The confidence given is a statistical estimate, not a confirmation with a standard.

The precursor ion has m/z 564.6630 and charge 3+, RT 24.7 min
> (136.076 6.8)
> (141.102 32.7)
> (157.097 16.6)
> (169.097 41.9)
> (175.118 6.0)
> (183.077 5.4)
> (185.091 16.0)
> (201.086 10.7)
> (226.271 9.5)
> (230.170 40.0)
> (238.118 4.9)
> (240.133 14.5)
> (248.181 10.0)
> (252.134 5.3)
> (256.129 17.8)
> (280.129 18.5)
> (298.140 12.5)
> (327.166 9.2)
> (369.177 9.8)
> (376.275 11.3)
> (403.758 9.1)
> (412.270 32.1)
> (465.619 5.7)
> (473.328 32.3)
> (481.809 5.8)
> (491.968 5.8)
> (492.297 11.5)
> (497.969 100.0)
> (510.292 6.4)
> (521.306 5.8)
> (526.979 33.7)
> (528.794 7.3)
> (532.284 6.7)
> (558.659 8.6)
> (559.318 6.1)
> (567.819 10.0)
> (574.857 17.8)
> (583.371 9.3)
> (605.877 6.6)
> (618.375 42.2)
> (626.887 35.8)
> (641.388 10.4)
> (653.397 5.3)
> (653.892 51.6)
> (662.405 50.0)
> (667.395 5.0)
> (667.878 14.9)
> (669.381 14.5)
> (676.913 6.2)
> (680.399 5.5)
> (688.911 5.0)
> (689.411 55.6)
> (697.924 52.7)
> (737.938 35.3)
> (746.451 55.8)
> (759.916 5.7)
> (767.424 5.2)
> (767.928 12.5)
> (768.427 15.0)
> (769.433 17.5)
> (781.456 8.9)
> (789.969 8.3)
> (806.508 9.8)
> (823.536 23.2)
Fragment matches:
  376.275 y1
  473.328 y2
  823.536 y5
  412.270 y5(2+)
  583.371 y8(2+)
  626.887 y9(2+)
  662.405 y10(2+)
  697.924 y11(2+)
  465.619 y11(3+)
  746.451 y12(2+)
  497.969 y12(3+)
  789.969 y13(2+)
  526.979 y13(3+)
  201.086 b2
  298.140 b3
  369.177 b4
  532.284 b11(2+)
  806.508 y5-NH3
  403.758 y5-NH3(2+)
  481.809 y6-NH3(2+)
  574.857 y8-NH3(2+)
  618.375 y9-NH3(2+)
  653.397 y10-H2O(2+)
  653.892 y10-NH3(2+)
  689.411 y11-NH3(2+)
  737.938 y12-NH3(2+)
  781.456 y13-NH3(2+)
  183.077 b2-H2O
  280.129 b3-H2O
  558.659 precursor-H2O(3+)
  141.102 internal PA-CO
  157.097 internal SP-CO
  169.097 internal PA
  185.091 internal SP
  238.118 internal SPA-H2O
  240.133 internal PAA
  256.129 internal SPA
  327.166 internal SPAA
  230.170 tag ion
Peptide: [Acetyl]-ASPAASSVRPPRPK[TMT6plex]
Probability: 99%
Other possibilities: n/a
PTMs: acetylation on the N-terminus and a TMT 6/10/11-plex tag on K14
Molecular formula: C71[13C]4H127N22[15N]O21
Bond coverage: 10 of 13
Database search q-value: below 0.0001
Protein: PRKR-interacting protein 1 (PRKRIP1, Q9H875)
Protein's organism: Homo sapiens
Measured neutral mass: 1690.967 Da
Stretches of unproven order: S7-R9

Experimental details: Sample: Homo sapiens. Sample details: strain: SaOS-2; material: osteosarcoma cells; tmt mix: MST4 overexpression and empty vector control, three replicates each. Protease: trypsin. Note that the data were acquired on Orbitrap Fusion with HCD fragmentation.